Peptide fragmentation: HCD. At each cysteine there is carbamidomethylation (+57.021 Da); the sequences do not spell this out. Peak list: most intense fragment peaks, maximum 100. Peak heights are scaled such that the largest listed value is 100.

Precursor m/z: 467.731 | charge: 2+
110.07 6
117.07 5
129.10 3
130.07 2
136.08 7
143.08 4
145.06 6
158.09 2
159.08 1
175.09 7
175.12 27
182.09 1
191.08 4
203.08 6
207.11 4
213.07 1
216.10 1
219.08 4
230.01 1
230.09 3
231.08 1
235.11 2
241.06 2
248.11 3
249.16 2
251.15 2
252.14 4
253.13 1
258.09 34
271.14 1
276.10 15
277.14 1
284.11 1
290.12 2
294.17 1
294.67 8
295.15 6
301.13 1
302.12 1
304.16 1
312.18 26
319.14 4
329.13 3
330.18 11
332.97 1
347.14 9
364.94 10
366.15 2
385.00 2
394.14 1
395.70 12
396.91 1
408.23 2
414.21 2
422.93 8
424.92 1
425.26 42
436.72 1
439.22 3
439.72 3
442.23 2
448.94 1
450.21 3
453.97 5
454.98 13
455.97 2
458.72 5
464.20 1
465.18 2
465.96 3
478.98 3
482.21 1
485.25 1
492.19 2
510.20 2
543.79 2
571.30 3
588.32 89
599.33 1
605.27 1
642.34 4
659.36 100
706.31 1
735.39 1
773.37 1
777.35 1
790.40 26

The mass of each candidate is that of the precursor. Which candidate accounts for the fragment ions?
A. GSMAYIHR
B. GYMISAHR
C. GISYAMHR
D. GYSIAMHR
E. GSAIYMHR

A fits best. Number of matched b and y ions: 14 for A, 3 for B, 3 for C, 3 for D and 7 for E.

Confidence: very high
Interpreted peaks: 110.07 = imm. H, 117.07 = a2, 136.08 = imm. Y, 145.06 = b2, 158.09 = y1-NH3, 175.09 = internal MA-CO, 175.12 = y1, 191.08 = internal SM-CO, 203.08 = internal MA, 207.11 = internal AY-CO, 219.08 = internal SM, 235.11 = internal AY, 248.11 = a3, 251.15 = internal IH, 258.09 = b3-H2O, 276.10 = b3, 290.12 = internal SMA, 294.17 = y2-H2O, 294.67 = y4^2+, 295.15 = y2-NH3, 312.18 = y2, 319.14 = a4, 329.13 = b4-H2O, 330.18 = y5^2+, 347.14 = b4, 366.15 = internal MAY, 395.70 = y6^2+, 408.23 = y3-NH3, 414.21 = internal YIH, 425.26 = y3, 439.22 = y7^2+, 439.72 = y7^2+ M+1, 458.72 = prec-H2O^2+, 482.21 = a5, 485.25 = internal AYIH, 492.19 = b5-H2O, 510.20 = b5, 571.30 = y4-NH3, 588.32 = y4, 605.27 = b6-H2O, 642.34 = y5-NH3, 659.36 = y5, 773.37 = y6-NH3, 790.40 = y6